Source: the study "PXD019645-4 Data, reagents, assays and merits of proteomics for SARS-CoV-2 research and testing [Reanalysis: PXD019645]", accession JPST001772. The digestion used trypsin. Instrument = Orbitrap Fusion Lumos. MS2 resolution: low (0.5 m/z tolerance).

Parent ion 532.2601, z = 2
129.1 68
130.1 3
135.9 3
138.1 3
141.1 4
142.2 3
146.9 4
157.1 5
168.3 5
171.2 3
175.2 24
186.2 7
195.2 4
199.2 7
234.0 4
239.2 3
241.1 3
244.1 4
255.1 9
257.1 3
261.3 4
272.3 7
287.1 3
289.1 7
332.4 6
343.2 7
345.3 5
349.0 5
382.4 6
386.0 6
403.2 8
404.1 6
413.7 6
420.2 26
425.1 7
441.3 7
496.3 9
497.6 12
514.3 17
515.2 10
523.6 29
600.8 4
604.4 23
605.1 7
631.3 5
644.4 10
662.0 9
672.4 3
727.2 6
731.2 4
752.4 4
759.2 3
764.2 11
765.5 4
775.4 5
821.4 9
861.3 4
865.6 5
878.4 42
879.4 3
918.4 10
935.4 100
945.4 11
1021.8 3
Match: KGGGC(+57.02)ALMNR
Certainty: 99%
PTMs: carbamidomethylation on C5; Chemical formula: C41H74N16O13S2; Calculated mass: 1062.5063 Da; Mass error: -0.6 ppm; Matched intensity: 53%; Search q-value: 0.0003; Order not fixed by the main ion series: A6-L7
Peak labels:
y1-H2O 157.1
b2-H2O 168.3
y1 175.2
b2 186.2
y2 289.1
y3-NH3 403.2
y3 420.2
b6-NH3 514.3
p-H2O++ 523.6
y5 604.4
b7 644.4
y6 764.2
b8 775.4
y7 821.4
y8 878.4
y8 isotope 879.4
y9-NH3 918.4
y9 935.4